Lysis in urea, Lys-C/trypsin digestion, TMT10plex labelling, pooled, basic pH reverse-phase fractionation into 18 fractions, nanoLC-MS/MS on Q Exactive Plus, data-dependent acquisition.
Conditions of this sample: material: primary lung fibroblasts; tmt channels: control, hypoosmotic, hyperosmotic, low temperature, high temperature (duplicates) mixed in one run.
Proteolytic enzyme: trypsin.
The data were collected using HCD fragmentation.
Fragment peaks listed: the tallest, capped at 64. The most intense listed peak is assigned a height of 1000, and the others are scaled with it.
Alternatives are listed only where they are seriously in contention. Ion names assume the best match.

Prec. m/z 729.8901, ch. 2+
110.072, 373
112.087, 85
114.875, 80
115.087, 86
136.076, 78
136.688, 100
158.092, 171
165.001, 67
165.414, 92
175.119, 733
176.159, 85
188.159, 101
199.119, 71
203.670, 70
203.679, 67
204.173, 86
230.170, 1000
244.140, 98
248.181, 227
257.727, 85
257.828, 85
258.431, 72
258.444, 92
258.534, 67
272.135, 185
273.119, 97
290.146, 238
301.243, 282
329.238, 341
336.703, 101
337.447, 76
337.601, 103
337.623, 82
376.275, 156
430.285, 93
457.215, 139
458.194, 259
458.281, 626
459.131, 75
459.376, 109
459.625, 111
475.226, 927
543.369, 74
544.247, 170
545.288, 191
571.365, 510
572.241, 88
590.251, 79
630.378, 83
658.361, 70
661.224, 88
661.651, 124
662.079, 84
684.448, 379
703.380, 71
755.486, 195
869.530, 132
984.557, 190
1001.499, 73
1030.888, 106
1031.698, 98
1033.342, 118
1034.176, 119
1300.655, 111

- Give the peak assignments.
  230.170  tag ion
475.226  y4+
175.119  y1+
458.281  b2+
571.365  b3+
684.448  b4+
329.238  b1+
301.243  a1+
458.194  y4-NH3+
290.146  y2+
755.486  b5+
984.557  b7+
272.135  y2-H2O+
158.092  y1-NH3+
457.215  y4-H2O+
869.530  b6+
273.119  y2-NH3+
430.285  a2+
572.241  y5-H2O+
112.087  imm. R-NH3
590.251  y5+
543.369  a3+
1001.499  y9+

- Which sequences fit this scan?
  1. (+229.16)-VEIIANDQGN(+0.98)R | 98%

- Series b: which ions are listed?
  b1, b2, b3, b4, b5, b6 and b7.

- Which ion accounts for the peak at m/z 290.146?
  The peak at m/z 290.146 is assigned to y2+, which represents the last 2 residues (NR), charge 1+.